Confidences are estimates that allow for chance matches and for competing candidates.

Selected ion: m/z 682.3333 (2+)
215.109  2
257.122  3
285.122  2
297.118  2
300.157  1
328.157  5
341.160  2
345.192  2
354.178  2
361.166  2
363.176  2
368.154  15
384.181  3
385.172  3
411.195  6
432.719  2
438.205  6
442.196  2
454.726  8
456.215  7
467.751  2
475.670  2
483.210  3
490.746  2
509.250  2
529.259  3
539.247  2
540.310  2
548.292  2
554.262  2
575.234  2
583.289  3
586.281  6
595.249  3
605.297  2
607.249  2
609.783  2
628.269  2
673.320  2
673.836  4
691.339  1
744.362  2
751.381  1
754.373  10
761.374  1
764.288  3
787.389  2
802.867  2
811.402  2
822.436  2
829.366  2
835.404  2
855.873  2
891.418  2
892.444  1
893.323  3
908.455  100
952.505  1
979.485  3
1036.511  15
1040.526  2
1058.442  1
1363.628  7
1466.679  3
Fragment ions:
y10+ 908.455
y12+ 1036.511
b5-NH3+ 368.154
y8+ 754.373
y10++ 454.726
b6+ 456.215
y6+ 586.281
b6-H2O+ 438.205
b4+ 328.157
precursor-NH3++ 673.836
b5+ 385.172
y11+ 979.485
GAQ internal 257.122
y5+ 529.259
y9+ 811.402
y14-NH3++ 609.783
precursor-H2O++ 673.320
y10-NH3+ 891.418
b11+ 835.404
Rank 1: AGAQGAPGPAGPAGER - probable
Modified residues: none
Chemical formula: C56H90N20O20
Precursor mass error: -8.8 ppm
From protein: Collagen alpha-1(I) chain (Col1a1, P11087)
Species: Mus musculus
Precursor neutral mass: 1362.652 Da
Order not shown by the fragments: A1-Q4, P9-A10, P12-R16

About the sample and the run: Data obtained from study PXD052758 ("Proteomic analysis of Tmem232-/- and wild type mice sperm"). Species sampled: Mus musculus. Recorded for this sample: material: sperm from caudal epididymis; time: 8 weeks old; multiplexed genotypes: Tmem232 knockout and wild type. Cleavage enzyme: trypsin. Instrument | timsTOF Pro. Charge deconvolution was applied to those fragments whose charge was readable.